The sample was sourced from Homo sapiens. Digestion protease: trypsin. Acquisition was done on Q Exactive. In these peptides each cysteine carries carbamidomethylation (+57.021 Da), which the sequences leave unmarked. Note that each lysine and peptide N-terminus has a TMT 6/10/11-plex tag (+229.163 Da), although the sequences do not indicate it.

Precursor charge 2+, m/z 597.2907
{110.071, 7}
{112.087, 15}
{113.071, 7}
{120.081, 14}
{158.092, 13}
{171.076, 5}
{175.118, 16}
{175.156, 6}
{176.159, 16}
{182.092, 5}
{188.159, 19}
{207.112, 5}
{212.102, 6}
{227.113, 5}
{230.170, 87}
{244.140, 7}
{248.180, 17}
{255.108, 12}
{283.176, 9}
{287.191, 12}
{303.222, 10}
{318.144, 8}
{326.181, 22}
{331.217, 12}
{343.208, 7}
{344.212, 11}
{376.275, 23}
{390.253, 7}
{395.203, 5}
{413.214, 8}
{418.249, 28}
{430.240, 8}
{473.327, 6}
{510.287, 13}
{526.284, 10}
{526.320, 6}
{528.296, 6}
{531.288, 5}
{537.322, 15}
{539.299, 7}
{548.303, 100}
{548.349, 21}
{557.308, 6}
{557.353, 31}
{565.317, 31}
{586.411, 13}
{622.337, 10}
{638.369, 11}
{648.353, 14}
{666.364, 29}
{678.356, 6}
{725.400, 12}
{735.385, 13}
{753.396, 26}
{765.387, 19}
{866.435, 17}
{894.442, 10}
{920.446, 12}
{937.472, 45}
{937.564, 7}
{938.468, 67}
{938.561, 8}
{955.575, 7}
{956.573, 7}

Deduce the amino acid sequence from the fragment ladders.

The precursor ion (m/z 597.2907, charge 2+) has a neutral mass of 1192.567 Da.

b series, read from the N-terminus, starting from a proton (1.007):
b1 331.217: +330.210 = T with the terminal +229.16
b2 418.249: +87.032 = S
b3 565.317: +147.068 = F
b4 666.364: +101.047 = T
b5 753.396: +87.032 = S
Subtract the last b ion from the whole peptide (MH+, less water): 422.17 = an unassigned stretch

That gives TSFTS[gap 422.17]; these steps do not settle the rest.

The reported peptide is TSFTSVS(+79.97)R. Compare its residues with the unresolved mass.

Gap 422.17 -> VS(+79.97)R (422.168)
Total: 1192.569 Da calculated, 1192.567 Da from the precursor.

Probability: 99%
Peak annotations: y1 175.118 | b1 331.217 | b2 418.249 | b3 565.317 | b4 666.364 | b5 753.396 | y1-NH3 158.092 | y2-H3PO4 244.140 | y3-H3PO4 343.208 | y4-H3PO4 430.240 | y5-H3PO4 531.288 | y6-H3PO4 678.356 | y7-H3PO4 765.387 | b4-H2O 648.353 | b5-H2O 735.385 | a1 303.222 | a2 390.253 | a3 537.322 | a4 638.369 | a5 725.400 | prec-H3PO4^2+ 548.303 | imm. R-NH3 112.087 | imm. F 120.081 | cleaved tag 230.170